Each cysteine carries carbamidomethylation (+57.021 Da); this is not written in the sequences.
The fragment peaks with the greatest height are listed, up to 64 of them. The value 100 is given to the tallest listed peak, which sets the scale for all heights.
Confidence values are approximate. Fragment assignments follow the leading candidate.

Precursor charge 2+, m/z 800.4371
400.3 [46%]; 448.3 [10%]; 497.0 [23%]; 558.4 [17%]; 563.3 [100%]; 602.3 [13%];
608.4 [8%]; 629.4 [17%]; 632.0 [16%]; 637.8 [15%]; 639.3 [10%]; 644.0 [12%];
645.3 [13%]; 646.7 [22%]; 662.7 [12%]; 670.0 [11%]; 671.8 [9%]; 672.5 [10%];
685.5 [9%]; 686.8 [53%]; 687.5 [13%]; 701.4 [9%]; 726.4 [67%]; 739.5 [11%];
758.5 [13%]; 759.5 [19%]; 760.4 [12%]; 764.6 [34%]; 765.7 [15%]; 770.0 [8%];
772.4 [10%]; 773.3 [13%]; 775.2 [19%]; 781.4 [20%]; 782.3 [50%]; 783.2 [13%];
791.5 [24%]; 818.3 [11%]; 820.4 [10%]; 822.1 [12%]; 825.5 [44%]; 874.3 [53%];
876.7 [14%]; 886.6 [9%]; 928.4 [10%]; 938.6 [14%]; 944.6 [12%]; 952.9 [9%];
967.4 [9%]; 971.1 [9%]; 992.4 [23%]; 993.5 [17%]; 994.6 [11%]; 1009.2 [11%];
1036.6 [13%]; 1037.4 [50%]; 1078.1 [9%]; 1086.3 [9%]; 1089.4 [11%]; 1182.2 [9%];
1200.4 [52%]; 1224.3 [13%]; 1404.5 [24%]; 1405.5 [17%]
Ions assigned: 400.3 y(3) +PQR, 563.3 y(4) +Y, 726.4 y(5) +Y, 825.5 y(6) +V, 938.6 y(7) +I, 775.2 b(7), 874.3 b(8) +V, 1037.4 b(9) +Y, 1200.4 b(10) +Y, 992.4 y(8)-NH3, 645.3 b(6)-NH3, 791.5 parent-H2O 2+, 993.5 y(8)-NH3 isotope
Best candidate: YVLSQAIVYYPQR (confidence 0.99)
Chemical formula: C76H114N18O20; Theoretical neutral mass: 1598.8457 Da; Error: +8.7 ppm; Share of listed intensity explained: 41%; Observed mass: 1598.860 Da

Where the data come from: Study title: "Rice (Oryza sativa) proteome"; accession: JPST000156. The origin of the sample is Oryza sativa. enzyme=trypsin. Note that the instrument was LTQ Orbitrap. Fragment masses are of low resolution, good to about 0.5 m/z.